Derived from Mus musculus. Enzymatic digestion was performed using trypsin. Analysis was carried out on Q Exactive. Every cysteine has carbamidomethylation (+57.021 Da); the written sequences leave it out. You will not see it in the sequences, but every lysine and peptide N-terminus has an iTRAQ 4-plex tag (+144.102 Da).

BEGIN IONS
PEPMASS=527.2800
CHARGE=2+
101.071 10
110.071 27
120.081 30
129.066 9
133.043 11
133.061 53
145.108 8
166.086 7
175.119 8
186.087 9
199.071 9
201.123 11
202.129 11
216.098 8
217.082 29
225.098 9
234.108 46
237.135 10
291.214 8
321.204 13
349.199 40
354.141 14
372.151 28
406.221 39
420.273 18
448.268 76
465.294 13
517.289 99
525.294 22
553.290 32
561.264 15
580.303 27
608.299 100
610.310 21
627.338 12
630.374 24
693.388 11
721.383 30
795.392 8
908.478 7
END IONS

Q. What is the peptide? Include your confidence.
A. GFVCIVTN, probability 99%

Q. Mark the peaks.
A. 120.081 (immonium F), 133.043 (immonium C(cam)), 133.061 (y1), 145.108 (whole tag), 201.123 (internal-VT), 202.129 (b1), 216.098 (y2-H2O), 217.082 (y2-NH3), 234.108 (y2), 321.204 (a2), 349.199 (b2), 420.273 (a3), 448.268 (b3), 580.303 (a4), 608.299 (b4), 693.388 (a5), 721.383 (b5)

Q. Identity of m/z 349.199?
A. m/z 349.199 = b2; the first 2 residues (GF), charge 1+.